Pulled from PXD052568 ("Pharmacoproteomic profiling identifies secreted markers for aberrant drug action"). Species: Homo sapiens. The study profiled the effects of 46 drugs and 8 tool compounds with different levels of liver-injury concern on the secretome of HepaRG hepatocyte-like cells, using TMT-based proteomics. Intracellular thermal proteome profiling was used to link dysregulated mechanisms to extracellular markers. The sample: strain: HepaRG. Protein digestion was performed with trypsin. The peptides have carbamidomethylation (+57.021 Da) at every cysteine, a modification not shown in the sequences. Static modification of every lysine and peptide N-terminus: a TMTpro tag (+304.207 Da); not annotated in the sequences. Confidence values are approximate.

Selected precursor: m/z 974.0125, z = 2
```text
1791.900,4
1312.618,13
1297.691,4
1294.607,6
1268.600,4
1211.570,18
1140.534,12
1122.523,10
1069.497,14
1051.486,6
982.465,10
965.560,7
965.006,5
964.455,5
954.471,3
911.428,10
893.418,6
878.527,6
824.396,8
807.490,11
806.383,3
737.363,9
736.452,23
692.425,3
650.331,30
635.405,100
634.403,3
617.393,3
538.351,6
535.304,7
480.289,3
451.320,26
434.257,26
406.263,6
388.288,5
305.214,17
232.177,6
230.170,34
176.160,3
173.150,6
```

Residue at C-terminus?
Lysine, K.

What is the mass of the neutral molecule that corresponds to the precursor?
1946.010 Da [(m/z − 1.00728) × 2].

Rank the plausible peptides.
ETDSSSASAATPSK (0.99)

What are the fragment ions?
451.32 = y1 +K | 538.35 = y2 +S | 635.41 = y3 +P | 736.45 = y4 +T | 807.49 = y5 +A | 878.53 = y6 +A | 965.56 = y7 +S | 1297.69 = y11 | 434.26 = b1 +E | 535.30 = b2 +T | 650.33 = b3 +D | 737.36 = b4 +S | 824.40 = b5 +S | 911.43 = b6 +S | 982.47 = b7 +A | 1069.50 = b8 +S | 1140.53 = b9 +A | 1211.57 = b10 +A | 1312.62 = b11 +T | 617.39 = y3-18 | 806.38 = b5-18 | 893.42 = b6-18 | 964.46 = b7-18 | 1051.49 = b8-18 | 1122.52 = b9-18 | 1294.61 = b11-18 | 406.26 = a1 | 954.47 = a7 | 965.01 = precursor-18^2 | 305.21 = cleaved tag

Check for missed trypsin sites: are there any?
Missed sites: 0.

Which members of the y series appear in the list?
y1, y2, y3, y4, y5, y6, y7 and y11.